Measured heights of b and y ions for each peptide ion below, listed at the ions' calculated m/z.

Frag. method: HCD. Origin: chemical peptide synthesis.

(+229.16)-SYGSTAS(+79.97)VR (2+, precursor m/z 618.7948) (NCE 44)
mass=175.119 | i=100 | ion=y1
mass=274.187 | i=26 | ion=y2
mass=317.202 | i=31 | ion=b1
mass=480.266 | i=16 | ion=b2
mass=537.287 | i=19 | ion=b3
mass=624.319 | i=36 | ion=b4
mass=725.367 | i=29 | ion=b5
mass=796.404 | i=8 | ion=b6

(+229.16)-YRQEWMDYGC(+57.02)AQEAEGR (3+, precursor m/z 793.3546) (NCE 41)
mass=175.119 | i=100 | ion=y1
mass=232.140 | i=75 | ion=y2
mass=275.171 | i=16 | ion=b2++
mass=339.200 | i=8 | ion=b3++
mass=361.183 | i=12 | ion=y3
mass=393.234 | i=15 | ion=b1
mass=403.722 | i=50 | ion=b4++
mass=432.220 | i=39 | ion=y4
mass=496.761 | i=15 | ion=b5++
mass=549.335 | i=19 | ion=b2
mass=561.263 | i=19 | ion=y5
mass=562.281 | i=11 | ion=b6++
mass=619.795 | i=94 | ion=b7++
mass=689.321 | i=10 | ion=y6
mass=701.327 | i=8 | ion=b8++
mass=729.837 | i=18 | ion=b9++
mass=760.358 | i=17 | ion=y7
mass=806.436 | i=19 | ion=b4
mass=809.853 | i=16 | ion=b10++
mass=920.389 | i=8 | ion=y8
mass=977.411 | i=32 | ion=y9
mass=992.515 | i=10 | ion=b5
mass=1009.440 | i=8 | ion=b14++
mass=1140.474 | i=27 | ion=y10
mass=1238.583 | i=21 | ion=b7

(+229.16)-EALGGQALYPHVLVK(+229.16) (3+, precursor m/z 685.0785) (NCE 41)
mass=359.213 | i=19 | ion=b1
mass=376.276 | i=90 | ion=y1
mass=412.781 | i=7 | ion=y5++
mass=430.250 | i=23 | ion=b2
mass=475.344 | i=46 | ion=y2
mass=543.334 | i=37 | ion=b3
mass=588.428 | i=96 | ion=y3
mass=600.355 | i=30 | ion=b4
mass=657.377 | i=23 | ion=b5
mass=687.497 | i=53 | ion=y4
mass=785.435 | i=67 | ion=b6
mass=824.556 | i=13 | ion=y5
mass=856.473 | i=100 | ion=b7
mass=921.608 | i=19 | ion=y6
mass=969.557 | i=52 | ion=b8
mass=1132.620 | i=15 | ion=b9

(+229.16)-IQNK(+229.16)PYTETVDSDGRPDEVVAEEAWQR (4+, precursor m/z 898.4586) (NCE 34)
mass=175.119 | i=57 | ion=y1
mass=303.178 | i=7 | ion=y2
mass=343.254 | i=37 | ion=b1
mass=471.313 | i=17 | ion=b2
mass=471.810 | i=39 | ion=b4++
mass=489.257 | i=9 | ion=y3
mass=560.294 | i=27 | ion=y4
mass=585.356 | i=12 | ion=b3
mass=601.869 | i=11 | ion=b6++
mass=652.392 | i=10 | ion=b7++
mass=689.337 | i=20 | ion=y5
mass=716.914 | i=15 | ion=b8++
mass=767.438 | i=15 | ion=b9++
mass=792.413 | i=20 | ion=b17+++
mass=818.379 | i=11 | ion=y6
mass=821.403 | i=100 | ion=y14++
mass=835.427 | i=11 | ion=b18+++
mass=868.450 | i=9 | ion=b19+++
mass=874.485 | i=32 | ion=b11++
mass=889.416 | i=29 | ion=y7
mass=922.432 | i=36 | ion=y16++
mass=975.515 | i=33 | ion=b13++
mass=979.946 | i=6 | ion=y17++
mass=988.485 | i=25 | ion=y8
mass=1004.025 | i=7 | ion=b14++
mass=1011.180 | i=8 | ion=b23+++
mass=1029.480 | i=8 | ion=y18++
mass=1083.527 | i=8 | ion=y26+++
mass=1087.553 | i=21 | ion=y9
mass=1195.049 | i=7 | ion=y21++
mass=1216.596 | i=41 | ion=y10
mass=1325.107 | i=21 | ion=y23++
mass=1428.675 | i=39 | ion=y12
mass=1641.798 | i=12 | ion=y14

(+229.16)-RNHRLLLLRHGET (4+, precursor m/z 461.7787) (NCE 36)
mass=120.066 | i=100 | ion=y1
mass=193.639 | i=17 | ion=b1++
mass=250.661 | i=11 | ion=b2++
mass=265.163 | i=25 | ion=b4+++
mass=302.858 | i=9 | ion=b5+++
mass=319.190 | i=8 | ion=b3++
mass=340.552 | i=9 | ion=b6+++
mass=378.247 | i=17 | ion=b7+++
mass=397.241 | i=19 | ion=b4++
mass=443.188 | i=11 | ion=y4
mass=467.975 | i=27 | ion=b9+++
mass=513.662 | i=14 | ion=b10+++
mass=532.669 | i=27 | ion=b11+++
mass=566.867 | i=16 | ion=b7++
mass=575.683 | i=78 | ion=b12+++
mass=599.290 | i=11 | ion=y5
mass=623.409 | i=23 | ion=b8++
mass=712.374 | i=17 | ion=y6
mass=825.458 | i=8 | ion=y7
mass=1051.626 | i=9 | ion=y9

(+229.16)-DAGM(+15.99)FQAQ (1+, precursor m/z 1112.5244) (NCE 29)
mass=147.076 | i=4 | ion=y1
mass=218.114 | i=5 | ion=y2
mass=345.197 | i=95 | ion=b1
mass=346.172 | i=5 | ion=y3
mass=416.234 | i=67 | ion=b2
mass=473.256 | i=62 | ion=b3
mass=493.241 | i=5 | ion=y4
mass=620.291 | i=67 | ion=b4
mass=767.360 | i=58 | ion=b5
mass=768.334 | i=5 | ion=y7
mass=895.418 | i=100 | ion=b6
mass=966.455 | i=95 | ion=b7

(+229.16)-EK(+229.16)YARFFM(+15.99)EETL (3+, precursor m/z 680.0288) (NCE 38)
mass=132.102 | i=66 | ion=y1
mass=233.150 | i=100 | ion=y2
mass=358.739 | i=13 | ion=b2++
mass=359.213 | i=13 | ion=b1
mass=362.192 | i=2 | ion=y3
mass=440.271 | i=10 | ion=b3++
mass=475.789 | i=11 | ion=b4++
mass=553.840 | i=15 | ion=b5++
mass=700.908 | i=18 | ion=b7++
mass=774.426 | i=5 | ion=b8++
mass=838.947 | i=13 | ion=b9++
mass=840.437 | i=2 | ion=y11++
mass=903.468 | i=26 | ion=b10++
mass=953.992 | i=5 | ion=b11++

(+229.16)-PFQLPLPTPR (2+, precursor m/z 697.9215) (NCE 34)
mass=175.119 | i=24 | ion=y1
mass=272.172 | i=30 | ion=y2
mass=327.223 | i=2 | ion=b1
mass=373.219 | i=3 | ion=y3
mass=470.272 | i=30 | ion=y4
mass=474.291 | i=26 | ion=b2
mass=583.356 | i=6 | ion=y5
mass=602.350 | i=71 | ion=b3
mass=680.409 | i=98 | ion=y6
mass=715.434 | i=100 | ion=b4
mass=793.493 | i=23 | ion=y7
mass=812.487 | i=7 | ion=b5
mass=921.552 | i=15 | ion=y8
mass=925.571 | i=58 | ion=b6
mass=1068.620 | i=10 | ion=y9
mass=1123.671 | i=18 | ion=b8
mass=1220.724 | i=6 | ion=b9

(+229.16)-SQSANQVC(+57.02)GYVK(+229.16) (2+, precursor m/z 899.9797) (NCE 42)
mass=317.202 | i=59 | ion=b1
mass=376.276 | i=100 | ion=y1
mass=445.261 | i=58 | ion=b2
mass=475.344 | i=38 | ion=y2
mass=532.293 | i=63 | ion=b3
mass=603.330 | i=45 | ion=b4
mass=638.407 | i=14 | ion=y3
mass=695.429 | i=31 | ion=y4
mass=717.373 | i=61 | ion=b5
mass=845.431 | i=65 | ion=b6
mass=855.460 | i=33 | ion=y5
mass=944.500 | i=21 | ion=b7
mass=954.528 | i=12 | ion=y6
mass=1082.587 | i=4 | ion=y7
mass=1104.531 | i=8 | ion=b8
mass=1161.552 | i=11 | ion=b9
mass=1324.615 | i=3 | ion=b10

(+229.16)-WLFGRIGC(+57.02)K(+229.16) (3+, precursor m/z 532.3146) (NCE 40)
mass=268.657 | i=6 | ion=y2++
mass=297.168 | i=1 | ion=y3++
mass=353.710 | i=1 | ion=y4++
mass=376.276 | i=41 | ion=y1
mass=416.250 | i=54 | ion=b1
mass=431.760 | i=4 | ion=y5++
mass=445.266 | i=21 | ion=b5++
mass=460.271 | i=6 | ion=y6++
mass=501.808 | i=1 | ion=b6++
mass=529.334 | i=64 | ion=b2
mass=533.805 | i=18 | ion=y7++
mass=536.306 | i=29 | ion=y2
mass=590.347 | i=37 | ion=y8++
mass=593.328 | i=100 | ion=y3
mass=610.334 | i=3 | ion=b8++
mass=676.402 | i=28 | ion=b3
mass=706.412 | i=41 | ion=y4
mass=733.423 | i=19 | ion=b4
mass=919.534 | i=4 | ion=y6
mass=1066.603 | i=7 | ion=y7
mass=1179.687 | i=5 | ion=y8

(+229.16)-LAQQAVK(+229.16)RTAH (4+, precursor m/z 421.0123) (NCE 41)
mass=156.077 | i=61 | ion=y1
mass=227.114 | i=6 | ion=y2
mass=328.162 | i=3 | ion=y3
mass=343.254 | i=100 | ion=b1
mass=414.291 | i=79 | ion=b2
mass=421.264 | i=6 | ion=y5++
mass=451.963 | i=3 | ion=b8+++
mass=470.798 | i=12 | ion=y6++
mass=485.645 | i=2 | ion=b9+++
mass=506.317 | i=24 | ion=y7++
mass=542.350 | i=30 | ion=b3
mass=570.346 | i=10 | ion=y8++
mass=599.390 | i=2 | ion=b7++
mass=634.375 | i=2 | ion=y9++
mass=669.894 | i=2 | ion=y10++
mass=670.409 | i=8 | ion=b4
mass=741.446 | i=2 | ion=b5
mass=840.514 | i=1 | ion=b6

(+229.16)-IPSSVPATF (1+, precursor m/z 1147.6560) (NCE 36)
mass=166.086 | i=2 | ion=y1
mass=267.134 | i=16 | ion=y2
mass=343.254 | i=100 | ion=b1
mass=435.224 | i=16 | ion=y4
mass=440.307 | i=4 | ion=b2
mass=527.339 | i=16 | ion=b3
mass=534.292 | i=2 | ion=y5
mass=614.371 | i=71 | ion=b4
mass=713.440 | i=19 | ion=b5
mass=881.529 | i=2 | ion=b7

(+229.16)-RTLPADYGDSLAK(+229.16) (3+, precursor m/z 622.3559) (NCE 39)
mass=193.639 | i=2 | ion=b1++
mass=244.163 | i=5 | ion=b2++
mass=300.705 | i=4 | ion=b3++
mass=349.232 | i=7 | ion=b4++
mass=376.276 | i=35 | ion=y1
mass=384.750 | i=6 | ion=b5++
mass=386.271 | i=4 | ion=b1
mass=442.264 | i=100 | ion=b6++
mass=447.313 | i=77 | ion=y2
mass=487.319 | i=2 | ion=b2
mass=523.795 | i=5 | ion=b7++
mass=552.306 | i=8 | ion=b8++
mass=560.397 | i=17 | ion=y3
mass=600.403 | i=5 | ion=b3
mass=609.819 | i=34 | ion=b9++
mass=647.429 | i=25 | ion=y4
mass=653.335 | i=8 | ion=b10++
mass=709.878 | i=2 | ion=b11++
mass=762.456 | i=7 | ion=y5
mass=768.493 | i=2 | ion=b5
mass=819.477 | i=12 | ion=y6
mass=883.520 | i=15 | ion=b6
mass=982.541 | i=6 | ion=y7
mass=1218.632 | i=2 | ion=b9

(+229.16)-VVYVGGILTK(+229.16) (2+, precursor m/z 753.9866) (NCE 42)
mass=329.239 | i=100 | ion=b1
mass=376.276 | i=47 | ion=y1
mass=428.307 | i=75 | ion=b2
mass=477.323 | i=38 | ion=y2
mass=590.407 | i=27 | ion=y3
mass=591.370 | i=58 | ion=b3
mass=690.439 | i=20 | ion=b4
mass=703.492 | i=5 | ion=y4
mass=747.460 | i=9 | ion=b5
mass=760.513 | i=10 | ion=y5
mass=804.482 | i=24 | ion=b6
mass=817.534 | i=37 | ion=y6
mass=916.603 | i=17 | ion=y7
mass=917.566 | i=13 | ion=b7
mass=1030.650 | i=4 | ion=b8
mass=1079.666 | i=13 | ion=y8
mass=1178.735 | i=9 | ion=y9